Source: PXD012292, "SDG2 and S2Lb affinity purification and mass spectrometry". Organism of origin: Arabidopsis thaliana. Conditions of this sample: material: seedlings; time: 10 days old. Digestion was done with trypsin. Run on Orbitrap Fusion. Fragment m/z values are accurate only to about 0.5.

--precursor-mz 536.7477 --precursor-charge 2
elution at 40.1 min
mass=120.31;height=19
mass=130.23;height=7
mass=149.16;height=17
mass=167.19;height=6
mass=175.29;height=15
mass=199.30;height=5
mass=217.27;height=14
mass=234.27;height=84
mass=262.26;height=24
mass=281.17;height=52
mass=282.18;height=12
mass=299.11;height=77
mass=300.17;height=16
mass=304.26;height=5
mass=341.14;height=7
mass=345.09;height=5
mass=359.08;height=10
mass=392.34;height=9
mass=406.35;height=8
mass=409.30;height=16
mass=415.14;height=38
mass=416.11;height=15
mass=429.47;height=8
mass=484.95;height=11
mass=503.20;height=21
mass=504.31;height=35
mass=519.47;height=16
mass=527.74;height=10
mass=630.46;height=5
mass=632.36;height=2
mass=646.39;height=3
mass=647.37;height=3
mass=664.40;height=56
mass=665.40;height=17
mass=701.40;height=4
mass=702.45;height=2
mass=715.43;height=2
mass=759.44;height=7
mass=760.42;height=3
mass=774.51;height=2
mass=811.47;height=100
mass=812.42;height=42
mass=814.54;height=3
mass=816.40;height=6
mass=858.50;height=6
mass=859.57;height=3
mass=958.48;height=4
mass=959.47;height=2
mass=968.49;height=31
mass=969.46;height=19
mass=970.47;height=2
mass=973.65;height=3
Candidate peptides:
  NFFC[+57.0215]TVER (0.99)
Modifications: carbamidomethylation on C4
Theoretical neutral mass: 1071.4808 Da
Cleavages seen: 6 of 7
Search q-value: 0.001
Residues whose order the peaks leave open: T5-V6
Fragment ions: 811.47 y6; 234.27 a2; 664.40 y5; 812.42 y6 isotope; 504.31 y4; 262.26 b2; 120.31 F immonium; 665.40 y5 isotope; 409.30 b3; 175.29 y1; 527.74 precursor-H2O^2+; 392.34 b3-NH3; 406.35 y6^2+; 304.26 y2; 958.48 y7; 646.39 y5-H2O; 959.47 y7 isotope